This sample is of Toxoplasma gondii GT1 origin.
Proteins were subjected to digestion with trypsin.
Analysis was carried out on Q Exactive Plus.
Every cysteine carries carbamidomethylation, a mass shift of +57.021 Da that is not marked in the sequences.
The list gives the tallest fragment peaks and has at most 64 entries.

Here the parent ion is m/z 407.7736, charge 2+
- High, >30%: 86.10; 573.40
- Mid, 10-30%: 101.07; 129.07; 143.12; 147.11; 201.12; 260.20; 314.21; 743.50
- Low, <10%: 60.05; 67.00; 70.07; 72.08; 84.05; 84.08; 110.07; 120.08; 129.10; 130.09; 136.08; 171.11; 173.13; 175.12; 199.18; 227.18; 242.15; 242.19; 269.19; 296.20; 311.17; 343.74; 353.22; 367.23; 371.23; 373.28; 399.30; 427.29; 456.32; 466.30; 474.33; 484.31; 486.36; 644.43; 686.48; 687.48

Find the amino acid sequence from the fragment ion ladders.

Precursor: m/z 407.7736; charge: 2+; neutral mass: 813.533 Da.

y series, C-terminal residue first, counted from water plus a proton (19.018):
y1 147.11: +128.09 = K
y2 260.20: +113.09 = L/I
y3 373.28: +113.08 = L/I
y4 486.36: +113.08 = L/I
y5 573.40: +87.04 = S
y6 686.48: +113.08 = L/I
y7 743.50: +57.02 = G
Whole peptide (MH+) minus the last y ion: 71.04 = A

b ions, from the N-terminus, starting at a proton (1.007):
b? 129.07: +128.06 = a gap (could be Q, or A + G, in either order)
b? 242.15: +113.08 = L/I

So the match is AGLSLLLK, and its mass works out to 813.532 Da. Caveat: nothing in these steps tells L from I.

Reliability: very strong
Fragment annotation: 86.10 (imm(L/I)); 573.40 (y5); 143.12 (int GL-28); 260.20 (y2); 743.50 (y7); 147.11 (y1); 314.21 (int LSL); 129.07 (b2); 201.12 (int LS); 101.07 (a2); 373.28 (y3); 129.10 (y1-18); 486.36 (y4); 686.48 (y6); 130.09 (y1-17); 171.11 (int GL); 84.08 (imm(K-17)); 427.29 (int LSLL); 173.13 (int LS-28); 296.20 (int LSL-18); 227.18 (int LL); 371.23 (int GLSL); 242.19 (y2-18); 242.15 (b3); 311.17 (b4-18); 199.18 (int LL-28); 60.05 (imm(S)); 343.74 (y6^2+)